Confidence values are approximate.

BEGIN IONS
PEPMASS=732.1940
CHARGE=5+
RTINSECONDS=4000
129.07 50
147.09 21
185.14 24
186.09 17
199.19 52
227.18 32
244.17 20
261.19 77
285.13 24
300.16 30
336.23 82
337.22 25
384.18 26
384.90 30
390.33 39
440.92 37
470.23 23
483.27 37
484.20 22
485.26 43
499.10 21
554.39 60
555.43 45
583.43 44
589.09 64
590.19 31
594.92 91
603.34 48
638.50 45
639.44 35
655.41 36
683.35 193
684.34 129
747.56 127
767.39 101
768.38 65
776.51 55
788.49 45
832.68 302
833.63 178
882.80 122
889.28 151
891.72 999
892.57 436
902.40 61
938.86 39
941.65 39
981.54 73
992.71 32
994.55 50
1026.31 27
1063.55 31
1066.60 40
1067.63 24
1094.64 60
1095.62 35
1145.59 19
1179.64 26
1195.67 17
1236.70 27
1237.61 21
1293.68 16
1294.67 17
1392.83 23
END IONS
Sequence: VVHFAEPGAGTKDLALGLVPGDRLVEINGQNVENK
Confidence in the match: 99%
Precursor mass error: +0.4 ppm
Cleavages seen: 17 of 34
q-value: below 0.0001
Neutral mass: 3655.934 Da
Order not shown by the fragments: P7-T11, K12-A15, P20-I27, G29-Q30, N31-V32
Ions assigned:
891.72 → y16++
832.68 → b17++
683.35 → b6
889.28 → b18++
747.56 → b15++
336.23 → b3
261.19 → y2
902.40 → y8
554.39 → b5
199.19 → b2
603.34 → y5
788.49 → y7
1066.60 → b11
390.33 → y3
483.27 → b4
1026.31 → y19++
1067.63 → b11 iso1
147.09 → y1
244.17 → y2-NH3

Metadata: organism=Mus musculus. Proteins were subjected to digestion with trypsin. The measurements used Orbitrap Fusion as the mass spectrometer and HCD for fragmentation. Fragment masses are of low resolution, good to about 0.5 m/z.